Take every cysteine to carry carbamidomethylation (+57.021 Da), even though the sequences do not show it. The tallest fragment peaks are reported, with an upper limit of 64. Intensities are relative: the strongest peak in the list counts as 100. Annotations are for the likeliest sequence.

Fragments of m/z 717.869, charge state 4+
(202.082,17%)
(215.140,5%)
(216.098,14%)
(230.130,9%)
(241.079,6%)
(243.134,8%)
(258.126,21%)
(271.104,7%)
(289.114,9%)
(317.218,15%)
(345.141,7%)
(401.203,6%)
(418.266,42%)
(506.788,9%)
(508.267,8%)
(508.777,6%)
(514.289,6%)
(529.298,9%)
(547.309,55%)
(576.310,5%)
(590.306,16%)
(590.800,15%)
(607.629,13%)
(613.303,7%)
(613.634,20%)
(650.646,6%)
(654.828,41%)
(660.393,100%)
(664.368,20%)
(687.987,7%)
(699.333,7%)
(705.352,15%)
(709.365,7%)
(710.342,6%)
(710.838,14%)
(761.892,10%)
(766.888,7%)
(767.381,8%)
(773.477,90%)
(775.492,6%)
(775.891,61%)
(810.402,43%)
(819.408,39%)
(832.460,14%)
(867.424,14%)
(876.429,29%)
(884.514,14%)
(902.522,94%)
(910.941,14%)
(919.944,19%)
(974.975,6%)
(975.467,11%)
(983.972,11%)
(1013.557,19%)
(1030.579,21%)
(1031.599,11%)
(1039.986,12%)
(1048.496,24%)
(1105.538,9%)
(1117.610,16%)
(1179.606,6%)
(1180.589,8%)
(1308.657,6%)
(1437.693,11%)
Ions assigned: y3 at 317.218, y4 at 418.266, y5 at 547.309, y6 at 660.393, y7 at 773.477, y8 at 902.522, y9 at 1030.579, y10 at 1117.610, b2 at 258.126, b4 at 508.267, b5 at 664.368, b7 at 832.460, b9++ at 508.777, b10 at 1179.606, b10++ at 590.306, b11 at 1308.657, b11++ at 654.828, b12 at 1437.693, b13++ at 775.891, b14++ at 819.408, b15++ at 876.429, b16++ at 919.944, b16+++ at 613.634, b17++ at 983.972, b18++ at 1048.496, b18+++ at 699.333, y5-H2O at 529.298, y8-H2O at 884.514, y9-NH3 at 1013.557, y9-H2O++ at 506.788, b12-H2O++ at 710.342, b12-NH3++ at 710.838, b13-H2O++ at 766.888, b13-NH3++ at 767.381, b14-H2O++ at 810.402, b15-H2O++ at 867.424, b16-H2O++ at 910.941, b17-H2O++ at 974.975, b17-NH3++ at 975.467, b18-NH3++ at 1039.986, a2 at 230.130, internal SN at 202.082, internal EL-CO at 215.140, internal SQ at 216.098, internal EL at 243.134, internal SNS-H2O at 271.104, internal SNS at 289.114, internal SQE at 345.141, internal LETG at 401.203, b10++ M+1 at 590.800, y9 M+1 at 1031.599
Peptide call: WAIHRPAPSYEELSNSQELLETGIK (99%)
Elemental formula: C128H198N34O41
Monoisotopic mass: 2867.4454 Da
Intensity explained: 91%
Backbone bonds with an ion: 18 of 24
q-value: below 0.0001
Protein match: ATP synthase subunit beta (atpD, Q7NA94)

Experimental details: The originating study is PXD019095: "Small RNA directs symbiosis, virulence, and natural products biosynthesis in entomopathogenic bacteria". The material is from Photorhabdus laumondii. Digestion protease: trypsin. The measurements were made on Q Exactive.